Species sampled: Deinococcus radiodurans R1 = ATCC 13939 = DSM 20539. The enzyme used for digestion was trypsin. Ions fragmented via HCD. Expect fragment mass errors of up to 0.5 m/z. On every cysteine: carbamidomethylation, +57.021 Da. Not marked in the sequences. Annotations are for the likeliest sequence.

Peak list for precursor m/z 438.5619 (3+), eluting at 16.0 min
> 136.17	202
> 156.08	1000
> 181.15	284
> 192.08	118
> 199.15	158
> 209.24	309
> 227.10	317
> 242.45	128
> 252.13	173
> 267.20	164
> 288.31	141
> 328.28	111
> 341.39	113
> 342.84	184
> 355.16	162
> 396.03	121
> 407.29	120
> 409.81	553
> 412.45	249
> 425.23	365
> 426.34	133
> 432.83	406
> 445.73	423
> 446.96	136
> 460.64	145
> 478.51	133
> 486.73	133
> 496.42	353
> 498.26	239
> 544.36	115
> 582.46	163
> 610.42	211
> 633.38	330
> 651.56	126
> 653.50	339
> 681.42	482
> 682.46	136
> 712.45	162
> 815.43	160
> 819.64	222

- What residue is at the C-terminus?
  H, that is, histidine.

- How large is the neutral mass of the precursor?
  First m/z − 1.00728, then × 3: 1312.664 Da.

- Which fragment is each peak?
  156.08 y1, 209.24 y2-H2O, 227.10 y2, 328.28 y3, 341.39 b7++, 407.29 y4-H2O, 409.81 b8++, 425.23 y4, 426.34 y4 isotope, 432.83 prec-H2O+++, 445.73 b9++, 496.42 y5, 610.42 b6, 633.38 y6, 681.42 b7, 682.46 b7 isotope

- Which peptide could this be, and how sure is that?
  RAPSPTAHAPTAH
Confidence: 99%

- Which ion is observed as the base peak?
  The ion at m/z 156.08 is y1, corresponding to the last residue (H), charge 1+.

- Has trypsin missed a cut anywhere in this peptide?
  Uncut after R1; total 1.

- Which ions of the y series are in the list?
  y1, y2, y3, y4, y5 and y6.